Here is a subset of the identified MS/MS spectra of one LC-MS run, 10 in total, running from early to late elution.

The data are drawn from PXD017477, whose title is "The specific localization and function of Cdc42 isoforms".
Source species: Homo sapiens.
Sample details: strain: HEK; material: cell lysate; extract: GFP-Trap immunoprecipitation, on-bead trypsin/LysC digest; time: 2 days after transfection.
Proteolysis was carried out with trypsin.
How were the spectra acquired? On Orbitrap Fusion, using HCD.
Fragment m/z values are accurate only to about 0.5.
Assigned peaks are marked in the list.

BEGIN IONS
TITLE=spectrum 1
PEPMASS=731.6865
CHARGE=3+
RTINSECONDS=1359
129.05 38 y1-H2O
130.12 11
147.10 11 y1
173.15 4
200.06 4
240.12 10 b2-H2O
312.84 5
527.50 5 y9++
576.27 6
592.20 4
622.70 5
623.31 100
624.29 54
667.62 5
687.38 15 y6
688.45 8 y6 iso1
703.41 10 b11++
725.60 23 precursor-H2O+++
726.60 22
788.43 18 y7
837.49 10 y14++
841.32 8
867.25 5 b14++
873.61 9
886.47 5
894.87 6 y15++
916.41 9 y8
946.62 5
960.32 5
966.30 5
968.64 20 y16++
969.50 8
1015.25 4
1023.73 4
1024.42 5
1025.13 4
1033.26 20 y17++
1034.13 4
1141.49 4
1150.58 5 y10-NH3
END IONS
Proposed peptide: KEFDEDVYNHKTPESNIK, 99%
Molecular formula: C96H145N25O34
Protein: Elongator complex protein 4 (ELP4, Q96EB1)

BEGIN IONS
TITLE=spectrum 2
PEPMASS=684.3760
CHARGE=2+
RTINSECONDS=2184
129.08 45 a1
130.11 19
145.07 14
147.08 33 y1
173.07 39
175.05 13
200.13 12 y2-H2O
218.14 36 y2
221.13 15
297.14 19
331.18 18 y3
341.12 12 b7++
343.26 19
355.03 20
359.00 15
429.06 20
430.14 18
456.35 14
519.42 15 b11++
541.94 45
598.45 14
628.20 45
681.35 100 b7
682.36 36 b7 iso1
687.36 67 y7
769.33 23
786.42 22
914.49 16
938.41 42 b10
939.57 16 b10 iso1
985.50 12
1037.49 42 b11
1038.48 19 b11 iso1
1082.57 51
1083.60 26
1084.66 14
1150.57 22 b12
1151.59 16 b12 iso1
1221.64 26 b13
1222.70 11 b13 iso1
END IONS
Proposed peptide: RPGAALDPGCVLAK, 90%
Protein: Acetyl-CoA carboxylase 1 (ACACA, Q13085)

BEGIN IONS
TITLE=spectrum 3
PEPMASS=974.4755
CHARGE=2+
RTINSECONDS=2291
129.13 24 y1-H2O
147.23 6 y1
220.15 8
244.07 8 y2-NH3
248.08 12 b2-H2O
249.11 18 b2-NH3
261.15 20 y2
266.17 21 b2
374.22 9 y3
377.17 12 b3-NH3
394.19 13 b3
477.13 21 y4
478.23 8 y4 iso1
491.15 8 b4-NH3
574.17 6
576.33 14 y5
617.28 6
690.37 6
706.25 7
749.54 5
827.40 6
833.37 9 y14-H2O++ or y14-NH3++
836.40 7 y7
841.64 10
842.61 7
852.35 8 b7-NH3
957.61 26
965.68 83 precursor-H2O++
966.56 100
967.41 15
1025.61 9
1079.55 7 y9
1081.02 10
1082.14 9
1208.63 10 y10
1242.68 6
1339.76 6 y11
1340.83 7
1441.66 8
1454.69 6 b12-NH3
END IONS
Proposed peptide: QHQNTMEDKFIVCLNK, 90%
Protein: DNA-dependent protein kinase catalytic subunit (PRKDC, P78527)

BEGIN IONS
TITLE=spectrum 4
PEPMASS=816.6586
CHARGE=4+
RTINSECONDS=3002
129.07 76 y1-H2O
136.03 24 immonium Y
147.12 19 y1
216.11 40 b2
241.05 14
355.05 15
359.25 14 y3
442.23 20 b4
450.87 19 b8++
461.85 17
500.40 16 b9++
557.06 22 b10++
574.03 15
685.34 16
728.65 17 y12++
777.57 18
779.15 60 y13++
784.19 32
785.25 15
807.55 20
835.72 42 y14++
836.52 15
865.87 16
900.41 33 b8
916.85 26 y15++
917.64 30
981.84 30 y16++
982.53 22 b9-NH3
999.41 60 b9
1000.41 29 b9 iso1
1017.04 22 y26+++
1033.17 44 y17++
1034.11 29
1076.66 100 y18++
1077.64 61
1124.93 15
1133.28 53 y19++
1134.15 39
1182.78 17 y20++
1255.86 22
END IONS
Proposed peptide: SKPESNEQVLSCEYITLNEPKREDDVIK, 90%
Protein: Pseudouridylate synthase TRUB1 (TRUB1, Q8WWH5)

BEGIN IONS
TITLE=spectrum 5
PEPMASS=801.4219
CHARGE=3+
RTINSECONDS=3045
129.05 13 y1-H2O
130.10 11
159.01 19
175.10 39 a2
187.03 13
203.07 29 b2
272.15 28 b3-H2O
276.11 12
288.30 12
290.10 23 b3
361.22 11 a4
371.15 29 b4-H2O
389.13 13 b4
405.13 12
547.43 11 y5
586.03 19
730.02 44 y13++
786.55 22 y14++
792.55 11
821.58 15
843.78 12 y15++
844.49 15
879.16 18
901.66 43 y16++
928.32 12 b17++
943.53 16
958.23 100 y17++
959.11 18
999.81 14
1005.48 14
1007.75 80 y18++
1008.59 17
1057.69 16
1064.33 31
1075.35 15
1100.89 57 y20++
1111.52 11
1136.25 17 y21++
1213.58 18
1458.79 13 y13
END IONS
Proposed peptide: MASVVIDDLPKEGEKQDLSSIK, 90%
Molecular formula: C103H176N26O37S
Protein: DNA excision repair protein ERCC-6-like (ERCC6L, Q2NKX8)

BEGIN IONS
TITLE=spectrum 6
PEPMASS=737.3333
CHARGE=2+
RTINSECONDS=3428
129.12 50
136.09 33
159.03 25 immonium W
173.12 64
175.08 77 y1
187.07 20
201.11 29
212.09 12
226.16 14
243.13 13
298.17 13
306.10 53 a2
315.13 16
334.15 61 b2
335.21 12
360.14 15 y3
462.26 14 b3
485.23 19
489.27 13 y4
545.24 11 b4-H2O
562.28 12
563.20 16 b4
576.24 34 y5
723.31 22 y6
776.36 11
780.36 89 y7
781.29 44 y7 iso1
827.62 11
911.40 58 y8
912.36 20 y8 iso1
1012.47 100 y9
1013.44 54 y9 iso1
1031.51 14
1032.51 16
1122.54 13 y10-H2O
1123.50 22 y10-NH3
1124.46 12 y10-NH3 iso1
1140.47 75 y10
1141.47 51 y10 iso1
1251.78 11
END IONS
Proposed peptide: FWQTMGFSEQGR, 99%
Molecular formula: C66H92N18O19S
Protein: tRNA-splicing endonuclease subunit Sen54 (TSEN54, Q7Z6J9)

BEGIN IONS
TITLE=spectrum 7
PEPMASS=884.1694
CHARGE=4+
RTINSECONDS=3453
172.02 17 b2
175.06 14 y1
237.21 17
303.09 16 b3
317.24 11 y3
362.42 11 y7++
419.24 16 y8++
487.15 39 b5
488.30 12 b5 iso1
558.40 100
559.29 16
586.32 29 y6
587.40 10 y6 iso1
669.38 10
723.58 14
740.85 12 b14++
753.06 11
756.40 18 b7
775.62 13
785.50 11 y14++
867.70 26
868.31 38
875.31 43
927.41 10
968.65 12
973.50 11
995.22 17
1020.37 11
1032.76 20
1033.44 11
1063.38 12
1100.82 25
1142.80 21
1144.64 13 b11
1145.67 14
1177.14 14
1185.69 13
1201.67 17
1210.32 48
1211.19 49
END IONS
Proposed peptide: NGMAIIRPPGHHAQHSLM[+15.9949]DGYCM[+15.9949]FNHVAVAAR, 90%
Protein: Protein deacetylase HDAC6 (HDAC6, Q9UBN7)

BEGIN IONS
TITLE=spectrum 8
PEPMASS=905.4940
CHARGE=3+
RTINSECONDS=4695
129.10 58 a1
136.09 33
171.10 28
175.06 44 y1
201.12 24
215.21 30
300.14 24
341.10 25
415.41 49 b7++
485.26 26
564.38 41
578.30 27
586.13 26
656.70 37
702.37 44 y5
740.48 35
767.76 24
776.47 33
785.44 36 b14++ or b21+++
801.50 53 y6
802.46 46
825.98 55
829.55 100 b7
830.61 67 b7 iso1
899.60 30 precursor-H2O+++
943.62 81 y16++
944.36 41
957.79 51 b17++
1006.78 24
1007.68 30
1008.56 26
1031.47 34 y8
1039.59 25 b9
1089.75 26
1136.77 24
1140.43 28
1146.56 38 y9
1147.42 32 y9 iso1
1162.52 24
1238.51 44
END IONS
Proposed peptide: RPVLLLHPLGGWTKDDDVPLMWR, 90%
Molecular formula: C126H196N34O31S
Protein: Bifunctional 3'-phosphoadenosine 5'-phosphosulfate synthase 1 (PAPSS1, O43252)

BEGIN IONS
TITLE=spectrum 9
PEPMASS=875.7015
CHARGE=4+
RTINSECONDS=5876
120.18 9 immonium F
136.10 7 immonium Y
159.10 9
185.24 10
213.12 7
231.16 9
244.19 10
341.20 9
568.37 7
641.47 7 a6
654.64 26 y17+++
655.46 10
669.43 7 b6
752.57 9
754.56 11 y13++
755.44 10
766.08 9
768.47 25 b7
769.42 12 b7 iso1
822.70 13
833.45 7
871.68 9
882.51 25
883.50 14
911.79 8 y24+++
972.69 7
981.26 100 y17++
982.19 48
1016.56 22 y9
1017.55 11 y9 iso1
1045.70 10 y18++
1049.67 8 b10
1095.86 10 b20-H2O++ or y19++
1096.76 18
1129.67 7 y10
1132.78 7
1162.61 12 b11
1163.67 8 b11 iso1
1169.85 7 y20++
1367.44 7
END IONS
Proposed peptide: ISSLMHVPPSLFTEPNEISQYLPIKEAVCEK, 90%
Protein: TIP41-like protein (TIPRL, O75663)

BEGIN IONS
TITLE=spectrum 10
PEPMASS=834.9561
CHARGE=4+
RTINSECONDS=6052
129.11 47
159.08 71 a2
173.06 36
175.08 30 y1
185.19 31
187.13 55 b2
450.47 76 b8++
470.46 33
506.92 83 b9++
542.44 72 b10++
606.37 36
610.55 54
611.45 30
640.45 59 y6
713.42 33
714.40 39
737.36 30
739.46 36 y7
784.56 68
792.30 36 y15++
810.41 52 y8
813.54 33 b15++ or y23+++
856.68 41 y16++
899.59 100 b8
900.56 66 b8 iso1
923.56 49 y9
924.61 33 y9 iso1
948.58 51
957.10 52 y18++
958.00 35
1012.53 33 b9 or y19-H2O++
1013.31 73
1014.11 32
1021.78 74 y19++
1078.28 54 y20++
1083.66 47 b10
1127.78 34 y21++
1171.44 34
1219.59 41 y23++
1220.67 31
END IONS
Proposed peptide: SVFKPIVQIAVIENSESLDCQLLAVTHAGVR, 90%
Protein: Nuclear pore complex protein Nup155 (NUP155, O75694)